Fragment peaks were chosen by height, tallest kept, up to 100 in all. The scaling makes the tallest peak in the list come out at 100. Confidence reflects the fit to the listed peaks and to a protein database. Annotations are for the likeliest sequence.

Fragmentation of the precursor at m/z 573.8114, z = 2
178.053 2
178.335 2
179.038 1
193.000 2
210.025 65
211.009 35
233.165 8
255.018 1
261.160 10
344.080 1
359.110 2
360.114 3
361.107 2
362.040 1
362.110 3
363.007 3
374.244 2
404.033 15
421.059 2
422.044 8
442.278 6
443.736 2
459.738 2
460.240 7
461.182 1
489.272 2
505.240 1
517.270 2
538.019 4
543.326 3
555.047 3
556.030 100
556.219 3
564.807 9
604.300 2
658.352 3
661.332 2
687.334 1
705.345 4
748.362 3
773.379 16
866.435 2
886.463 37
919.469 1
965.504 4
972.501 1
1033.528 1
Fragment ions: y4 at 442.278 | y5 +T at 543.326 | y6 +D at 658.352 | y7 +D at 773.379 | y8 +I at 886.463 | y8++ at 443.736 | y9 +F at 1033.528 | y9++ at 517.270 | b2 +IF at 261.160 | b3 +I at 374.244 | b4 +D at 489.272 | b5 +D at 604.300 | b6 +T at 705.345 | b9 +PGI at 972.501 | b6-H2O at 687.334 | a2 at 233.165 | parent-H2O++ at 564.807
Best hit: IFIDDTPGIR (confident, 99%)
Elemental formula: C52H83N13O16
Precursor error: +0.2 ppm
Share of listed intensity explained: 28%
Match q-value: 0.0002
Neutral mass: 1145.608 Da
Order not fixed by the main ion series: P7-I9

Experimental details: The sample analysed here came from Staphylococcus aureus. Live cells labelled with biotinylated probes (2 µM) or DMSO, lysed in RIPA, streptavidin enrichment, on-bead trypsin digestion, C18 cleanup; nanoLC C18 60 min gradient, Orbitrap Exploris 480 DDA Top20; Proteome Discoverer 2.5. Conditions of this sample: strain: USA300 JE2; material: cells; medium: tryptic soy agar with 100 mM MgCl2; time: 24 h growth; extract: streptavidin enrichment of probe-labelled proteins. Enzyme used for proteolysis: trypsin. MS2 fragmentation method: CID.